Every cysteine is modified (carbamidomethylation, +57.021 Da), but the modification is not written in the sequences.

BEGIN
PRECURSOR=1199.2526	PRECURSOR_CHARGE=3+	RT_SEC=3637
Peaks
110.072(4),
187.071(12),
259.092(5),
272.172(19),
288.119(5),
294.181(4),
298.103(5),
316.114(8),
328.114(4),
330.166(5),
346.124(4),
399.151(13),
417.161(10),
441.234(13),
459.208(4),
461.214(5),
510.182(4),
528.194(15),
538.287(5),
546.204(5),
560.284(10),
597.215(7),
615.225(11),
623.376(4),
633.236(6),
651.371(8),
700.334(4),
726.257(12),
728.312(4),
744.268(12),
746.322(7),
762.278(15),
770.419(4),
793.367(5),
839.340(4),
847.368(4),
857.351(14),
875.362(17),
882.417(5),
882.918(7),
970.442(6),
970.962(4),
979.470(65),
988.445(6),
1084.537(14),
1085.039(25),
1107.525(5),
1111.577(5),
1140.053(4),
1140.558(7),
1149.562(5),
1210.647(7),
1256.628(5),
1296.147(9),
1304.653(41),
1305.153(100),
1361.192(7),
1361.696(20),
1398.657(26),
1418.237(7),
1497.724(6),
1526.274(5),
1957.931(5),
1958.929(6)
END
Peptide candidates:
  ETGEESEIIPTLEPLPPHEVPGHQSVFMNEPR 99%
Mass error: +1.6 ppm
Matched intensity: 88%
Backbone bonds with an ion: 16 of 31
Precursor neutral mass: 3594.736 Da
Stretches of unproven order: E1-G3, P10-E13, P14-L15, H18-E19, P21-H23, S25-V26, F27-E30, P31-R32
Fragment ions:
110.072 → imm. H
187.071 → int. GE
259.092 → int. EE
272.172 → y2
288.119 → b3
298.103 → int. GEE-H2O
316.114 → int. GEE
328.114 → int. EES-H2O
330.166 → int. SEI
346.124 → int. EES
399.151 → b4-H2O
417.161 → b4
441.234 → int. PTLE
459.208 → int. ESEI
461.214 → int. PPHE
528.194 → b5-H2O
538.287 → int. PTLEP
546.204 → b5
560.284 → int. PPHEV
615.225 → b6-H2O
633.236 → b6
651.371 → int. PTLEPL
744.268 → b7-H2O
762.278 → b7
793.367 → y6
847.368 → a8
857.351 → b8-H2O
875.362 → b8
882.417 → y15++
882.918 → y15++ 13C
970.442 → b9-H2O
970.962 → y17-NH3++
979.470 → y8
988.445 → b9
1084.537 → y19++
1085.039 → y19++ 13C
1107.525 → y9
1140.053 → y20-H2O++
1140.558 → y20-H2O++ 13C
1296.147 → y23-NH3++
1304.653 → y23++
1305.153 → y23++ 13C
1361.192 → y24++
1361.696 → y24++ 13C
1398.657 → y12
1497.724 → y13
1957.931 → y17
1958.929 → y17 13C

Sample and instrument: Taxon: Homo sapiens. Conditions of this sample: strain: HEK293; material: cells; extract: total proteome; method: SILAC labelling; fraction: 03. For digestion, trypsin was used. The technique used to fragment the peptides was HCD.